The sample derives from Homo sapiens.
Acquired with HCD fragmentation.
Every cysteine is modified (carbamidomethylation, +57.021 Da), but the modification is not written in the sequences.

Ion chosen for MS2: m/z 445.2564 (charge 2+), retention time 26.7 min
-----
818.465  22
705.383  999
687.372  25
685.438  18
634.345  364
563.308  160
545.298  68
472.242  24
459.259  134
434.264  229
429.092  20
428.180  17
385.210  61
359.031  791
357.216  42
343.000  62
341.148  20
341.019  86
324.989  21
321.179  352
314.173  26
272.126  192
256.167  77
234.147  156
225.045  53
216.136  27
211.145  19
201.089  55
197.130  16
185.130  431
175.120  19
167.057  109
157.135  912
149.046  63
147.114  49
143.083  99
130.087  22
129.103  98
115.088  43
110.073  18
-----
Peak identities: {"147.11": "y1 +K", "234.15": "y2 +S", "321.18": "y3 +S", "434.26": "y4 +I", "563.31": "y5 +E", "634.35": "y6 +A", "705.38": "y7 +A", "818.47": "y8 +L", "185.13": "b2 +AL", "256.17": "b3 +A", "129.10": "y1-H2O", "130.09": "y1-NH3", "216.14": "y2-H2O", "545.30": "y5-H2O", "687.37": "y7-H2O", "157.14": "a2", "115.09": "internal-AA-CO", "143.08": "internal-AA", "201.09": "internal-AE", "272.13": "internal-AAE", "314.17": "internal-AEI", "385.21": "internal-LAAE"}
First choice: ALAAEISSK
Chance of being right: 0.99
Calculated mass: 888.4916 Da | Error: +7.4 ppm | Intensity explained: 74% | Cleavages seen: 8 of 8 | Protein: Delta(3,5)-Delta(2,4)-dienoyl-CoA isomerase, mitochondrial (ECH1, Q13011) | Location: 259-267 | Stretches of unproven order: none